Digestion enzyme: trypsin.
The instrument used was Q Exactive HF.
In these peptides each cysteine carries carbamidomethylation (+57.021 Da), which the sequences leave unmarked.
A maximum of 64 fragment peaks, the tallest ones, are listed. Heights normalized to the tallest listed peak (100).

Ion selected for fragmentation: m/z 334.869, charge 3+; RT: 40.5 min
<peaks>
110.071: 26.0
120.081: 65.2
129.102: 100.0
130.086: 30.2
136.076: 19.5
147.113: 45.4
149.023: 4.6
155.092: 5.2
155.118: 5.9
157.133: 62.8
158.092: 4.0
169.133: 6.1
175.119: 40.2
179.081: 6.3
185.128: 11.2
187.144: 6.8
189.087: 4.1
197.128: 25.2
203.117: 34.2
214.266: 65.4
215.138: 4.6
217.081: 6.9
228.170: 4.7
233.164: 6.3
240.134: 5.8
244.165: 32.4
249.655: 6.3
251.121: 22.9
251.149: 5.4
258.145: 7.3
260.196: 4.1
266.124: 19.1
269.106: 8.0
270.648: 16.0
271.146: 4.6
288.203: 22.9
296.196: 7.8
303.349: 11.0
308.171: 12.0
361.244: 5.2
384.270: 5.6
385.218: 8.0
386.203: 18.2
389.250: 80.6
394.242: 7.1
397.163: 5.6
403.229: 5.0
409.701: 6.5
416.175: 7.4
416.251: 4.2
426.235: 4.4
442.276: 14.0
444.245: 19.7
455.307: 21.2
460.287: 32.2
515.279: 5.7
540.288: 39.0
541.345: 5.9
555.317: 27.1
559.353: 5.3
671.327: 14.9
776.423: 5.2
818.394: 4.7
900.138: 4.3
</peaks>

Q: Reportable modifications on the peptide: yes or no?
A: None.

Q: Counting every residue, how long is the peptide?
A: Residues: 9.

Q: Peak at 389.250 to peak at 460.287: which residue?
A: The residue matching the gap of 71.037 is alanine (A), residue mass 71.037.

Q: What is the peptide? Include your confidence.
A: VKTDVATIR
Probability correct: 99%
Runners-up: n/a

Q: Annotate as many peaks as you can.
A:
m/z 175.119: y1
m/z 288.203: y2
m/z 389.250: y3
m/z 460.287: y4
m/z 559.353: y5
m/z 228.170: b2
m/z 444.245: b4
m/z 158.092: y1-NH3
m/z 442.276: y4-H2O
m/z 541.345: y5-H2O
m/z 426.235: b4-H2O
m/z 416.251: a4

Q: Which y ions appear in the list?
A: y1, y2, y3, y4 and y5.